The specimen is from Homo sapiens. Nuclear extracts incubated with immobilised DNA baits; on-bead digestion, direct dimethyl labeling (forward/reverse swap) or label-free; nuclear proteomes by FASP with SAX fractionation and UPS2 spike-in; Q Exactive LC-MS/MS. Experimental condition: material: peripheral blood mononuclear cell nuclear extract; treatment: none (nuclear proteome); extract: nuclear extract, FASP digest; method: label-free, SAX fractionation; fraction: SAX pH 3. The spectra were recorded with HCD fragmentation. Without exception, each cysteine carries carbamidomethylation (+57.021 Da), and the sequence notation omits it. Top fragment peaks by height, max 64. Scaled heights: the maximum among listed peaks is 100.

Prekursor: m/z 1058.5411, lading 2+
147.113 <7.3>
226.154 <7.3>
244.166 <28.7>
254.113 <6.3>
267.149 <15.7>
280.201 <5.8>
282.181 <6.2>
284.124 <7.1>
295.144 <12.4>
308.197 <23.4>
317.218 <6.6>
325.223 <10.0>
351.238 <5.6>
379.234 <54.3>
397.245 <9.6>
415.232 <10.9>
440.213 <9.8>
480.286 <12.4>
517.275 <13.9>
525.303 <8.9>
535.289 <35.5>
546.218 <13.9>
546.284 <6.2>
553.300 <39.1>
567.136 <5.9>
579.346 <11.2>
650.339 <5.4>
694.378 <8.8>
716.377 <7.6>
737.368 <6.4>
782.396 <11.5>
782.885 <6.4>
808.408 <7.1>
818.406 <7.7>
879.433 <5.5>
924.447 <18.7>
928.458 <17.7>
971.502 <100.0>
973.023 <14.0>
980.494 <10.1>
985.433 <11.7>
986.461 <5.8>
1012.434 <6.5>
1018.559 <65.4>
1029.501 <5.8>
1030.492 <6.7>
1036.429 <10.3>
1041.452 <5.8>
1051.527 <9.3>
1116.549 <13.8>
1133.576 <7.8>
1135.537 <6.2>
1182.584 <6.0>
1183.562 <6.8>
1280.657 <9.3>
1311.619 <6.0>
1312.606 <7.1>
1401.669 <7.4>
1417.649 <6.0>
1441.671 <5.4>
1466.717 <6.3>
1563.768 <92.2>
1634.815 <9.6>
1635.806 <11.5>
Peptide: SSPPLAPGEFDPNIDVYGIK (90%)
Mods: none; Chemical formula: C97H146N22O31; Theoretical neutral mass: 2115.0524 Da; Intensity explained: 63%; Backbone bonds with an ion: 12 of 19; From protein: Phosphatidylinositol 5-phosphate 4-kinase type-2 alpha (PIP4K2A, P48426); Protein's organism: Homo sapiens; Neutral mass: 2115.068 Da
Peak identities:
147.11  y1
254.11  b3-H2O
282.18  internal-PLA
284.12  internal-PGE
308.20  internal-PPL
317.22  y3
379.23  internal-PPLA
440.21  internal-DPNI
480.29  y4
525.30  a6
535.29  b6-H2O
546.22  internal-PGEFD
553.30  b6
579.35  y5
694.38  y6
782.40  y14++
818.41  b9-H2O
971.50  y18++
1018.56  y9
1116.55  y10-NH3
1133.58  y10
1280.66  y11
1466.72  y13
1563.77  y14
1634.82  y15
1635.81  y15 isotope